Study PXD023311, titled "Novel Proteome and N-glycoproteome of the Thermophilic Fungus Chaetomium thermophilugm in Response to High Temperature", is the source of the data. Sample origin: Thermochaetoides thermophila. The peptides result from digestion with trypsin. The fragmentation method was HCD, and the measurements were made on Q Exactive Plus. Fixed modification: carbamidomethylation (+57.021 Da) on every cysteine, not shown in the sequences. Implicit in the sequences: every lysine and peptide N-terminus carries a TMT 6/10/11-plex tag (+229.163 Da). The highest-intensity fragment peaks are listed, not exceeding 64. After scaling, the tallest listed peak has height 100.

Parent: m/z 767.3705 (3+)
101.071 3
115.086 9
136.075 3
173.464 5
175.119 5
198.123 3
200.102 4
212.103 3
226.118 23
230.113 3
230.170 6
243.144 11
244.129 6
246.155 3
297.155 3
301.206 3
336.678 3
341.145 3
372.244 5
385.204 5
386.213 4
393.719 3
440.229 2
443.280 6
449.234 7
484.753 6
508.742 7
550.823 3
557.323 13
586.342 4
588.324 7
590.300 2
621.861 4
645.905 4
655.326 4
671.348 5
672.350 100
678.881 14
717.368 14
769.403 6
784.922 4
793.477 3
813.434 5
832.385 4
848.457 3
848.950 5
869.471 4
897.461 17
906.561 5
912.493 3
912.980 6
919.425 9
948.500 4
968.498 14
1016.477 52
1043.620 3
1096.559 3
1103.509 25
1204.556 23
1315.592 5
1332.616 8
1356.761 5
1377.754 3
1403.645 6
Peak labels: 101.071 imm Q, 175.119 y1, 198.123 internal-PQ-CO, 200.102 internal-QA, 212.103 internal-QT-H2O, 226.118 internal-PQ, 230.113 internal-QT, 230.170 intact tag, 246.155 y2, 297.155 internal-PQA, 301.206 b1, 341.145 internal-DPQ, 372.244 b2, 443.280 b3, 508.742 y9^2, 557.323 b4, 588.324 y5, 655.326 b5-NH3, 672.350 b5, 717.368 y6, 769.403 b6, 869.471 a7, 897.461 b7, 919.425 y8, 968.498 b8, 1016.477 y9, 1096.559 b9, 1103.509 y10, 1204.556 y11, 1315.592 y12-NH3, 1332.616 y12, 1403.645 y13
Top hit: AAANDPQAQTSPSDEGWVAR (confidence 99%)
Elemental formula: C94[13C]4H151N28[15N]O35
Calculated monoisotopic mass: 2299.1032 Da
Intensity explained: 72%
Bond coverage: 16 of 19
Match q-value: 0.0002
Order not shown by the fragments: S13-D14, G16-V18